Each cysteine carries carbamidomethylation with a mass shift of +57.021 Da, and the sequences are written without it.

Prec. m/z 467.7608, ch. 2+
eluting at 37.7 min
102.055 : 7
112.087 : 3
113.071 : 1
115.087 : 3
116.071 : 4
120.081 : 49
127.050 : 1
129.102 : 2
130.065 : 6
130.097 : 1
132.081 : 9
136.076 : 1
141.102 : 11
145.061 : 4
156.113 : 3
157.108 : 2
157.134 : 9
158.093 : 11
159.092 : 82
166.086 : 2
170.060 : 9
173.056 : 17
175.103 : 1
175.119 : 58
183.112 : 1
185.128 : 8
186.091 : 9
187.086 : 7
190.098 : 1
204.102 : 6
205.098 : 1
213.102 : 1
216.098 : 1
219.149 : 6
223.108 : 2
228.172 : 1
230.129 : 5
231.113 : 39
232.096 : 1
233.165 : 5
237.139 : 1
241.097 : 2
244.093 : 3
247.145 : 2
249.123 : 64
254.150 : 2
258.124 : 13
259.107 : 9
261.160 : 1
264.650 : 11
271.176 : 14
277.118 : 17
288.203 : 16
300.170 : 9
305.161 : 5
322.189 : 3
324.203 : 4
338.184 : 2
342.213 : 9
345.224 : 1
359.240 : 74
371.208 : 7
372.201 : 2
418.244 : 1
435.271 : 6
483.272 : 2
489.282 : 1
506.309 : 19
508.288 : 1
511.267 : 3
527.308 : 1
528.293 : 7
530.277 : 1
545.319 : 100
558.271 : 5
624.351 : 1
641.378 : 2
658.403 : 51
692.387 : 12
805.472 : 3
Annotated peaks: y1 at 175.119; y2 at 288.203; y3 at 359.240; y4 at 545.319; y5 at 658.403; y6 at 805.472; b2 at 277.118; y1-H2O at 157.108; y1-NH3 at 158.093; y2-NH3 at 271.176; y3-NH3 at 342.213; y4-H2O at 527.308; y4-NH3 at 528.293; y4-NH3++ at 264.650; y5-NH3 at 641.378; b2-H2O at 259.107; b4-H2O at 558.271; a1 at 102.055; a2 at 249.123; int(AL-CO) at 157.134; int(AL) at 185.128; int(WA-CO) at 230.129; int(FL-CO) at 233.165; int(WA) at 258.124; int(FL) at 261.160; int(LW) at 300.170; int(LWA) at 371.208; Imm-R-NH3 at 112.087; Imm-F at 120.081; Imm-W at 159.092
Likeliest peptide: EFLWALR [very strong, 99%]
Mods: none | Molecular formula: C46H67N11O10 | Theoretical neutral mass: 933.5072 Da | Error: -0.2 ppm | Matched intensity: 74% | Bond coverage: 6 of 6 | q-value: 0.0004 | Neutral mass: 933.507 Da | Residues the ladder does not order: none

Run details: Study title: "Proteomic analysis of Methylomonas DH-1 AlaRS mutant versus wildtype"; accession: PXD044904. The biological material was derived from Methylomonas sp. Sample conditions: strain: DH-1; material: cells; medium: nitrate mineral salts medium with 20% methane. Digestion enzyme: trypsin. The instrument was Q Exactive Plus, and the fragmentation method was HCD.